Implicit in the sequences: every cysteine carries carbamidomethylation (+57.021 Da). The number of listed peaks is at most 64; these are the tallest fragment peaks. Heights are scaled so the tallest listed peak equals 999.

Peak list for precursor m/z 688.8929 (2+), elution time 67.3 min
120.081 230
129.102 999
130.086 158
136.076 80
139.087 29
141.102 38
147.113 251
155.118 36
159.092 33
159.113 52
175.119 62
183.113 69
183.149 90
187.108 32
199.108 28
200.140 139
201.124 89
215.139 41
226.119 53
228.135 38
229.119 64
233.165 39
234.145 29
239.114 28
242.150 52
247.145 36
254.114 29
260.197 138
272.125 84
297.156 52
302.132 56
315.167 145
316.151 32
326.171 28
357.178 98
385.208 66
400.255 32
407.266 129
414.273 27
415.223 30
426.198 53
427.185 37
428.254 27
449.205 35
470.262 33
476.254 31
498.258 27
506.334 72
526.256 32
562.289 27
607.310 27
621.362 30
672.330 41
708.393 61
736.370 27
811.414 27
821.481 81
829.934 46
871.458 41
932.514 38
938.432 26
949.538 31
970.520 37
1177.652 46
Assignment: AKDLQLSDVFLK
Probability: 99%
Competing matches: -
Modifications: none; Precursor error: +0.1 ppm; Bonds covered: 10 of 11; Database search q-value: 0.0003; Observed mass: 1375.771 Da; Residues whose order the peaks leave open: A1-K2
Identified fragments:
120.081	imm. F
129.102	y1-H2O
130.086	y1-NH3
147.113	y1
183.113	b2-NH3
200.140	b2
260.197	y2
297.156	b3-H2O
315.167	b3
316.151	internal LSD
357.178	internal DLQ
400.255	a4
407.266	y3
415.223	internal LSDV
428.254	b4
449.205	internal SDVF
470.262	internal DLQL
506.334	y4
621.362	y5
708.393	y6
821.481	y7
871.458	b8
932.514	y8-NH3
949.538	y8
970.520	b9
1177.652	y10

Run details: Cleavage enzyme: trypsin. Spectra were acquired by HCD fragmentation; the instrument was Q Exactive.